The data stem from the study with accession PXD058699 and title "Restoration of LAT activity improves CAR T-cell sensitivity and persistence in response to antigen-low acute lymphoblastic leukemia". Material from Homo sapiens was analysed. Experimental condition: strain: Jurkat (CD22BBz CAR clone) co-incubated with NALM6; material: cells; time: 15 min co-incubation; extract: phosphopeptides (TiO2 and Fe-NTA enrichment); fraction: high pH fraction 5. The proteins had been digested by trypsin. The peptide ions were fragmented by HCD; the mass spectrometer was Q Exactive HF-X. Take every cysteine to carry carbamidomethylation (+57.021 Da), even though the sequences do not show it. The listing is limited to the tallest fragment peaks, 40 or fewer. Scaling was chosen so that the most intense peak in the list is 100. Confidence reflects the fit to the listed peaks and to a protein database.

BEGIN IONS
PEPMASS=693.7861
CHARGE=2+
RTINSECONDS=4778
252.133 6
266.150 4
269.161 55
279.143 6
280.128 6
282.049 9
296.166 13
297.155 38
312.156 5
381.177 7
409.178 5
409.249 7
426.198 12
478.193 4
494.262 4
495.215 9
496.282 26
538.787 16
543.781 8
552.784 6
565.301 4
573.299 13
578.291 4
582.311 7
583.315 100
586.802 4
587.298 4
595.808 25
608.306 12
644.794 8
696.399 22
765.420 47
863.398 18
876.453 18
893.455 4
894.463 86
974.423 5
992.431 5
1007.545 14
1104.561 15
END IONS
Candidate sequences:
  NS(+79.97)LES(+79.97)ISSIDR(+6.02) - 99%
Calculated monoisotopic mass: 1385.5572 Da; Mass error: +0.3 ppm; Share of listed intensity explained: 64%; Cleavages seen: 8 of 10; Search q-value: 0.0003; From protein: Protein scribble homolog (SCRIB, Q14160); Protein's organism: Homo sapiens; Order not fixed by the main ion series: N1-S2, D10-R11
Matched peaks: y2-NH3+ 279.14 | b2+ 282.05 | y2+ 296.17 | b3-H3PO4+ 297.16 | y3+ 409.25 | b4-H3PO4+ 426.20 | y4+ 496.28 | y5-H2O+ 565.30 | y5+ 583.32 | precursor-H3PO4++ 644.79 | y6+ 696.40 | y7-H3PO4+ 765.42 | y7+ 863.40 | y8-H3PO4+ 894.46 | y8-H2O+ 974.42 | y8+ 992.43 | y9-H3PO4+ 1007.55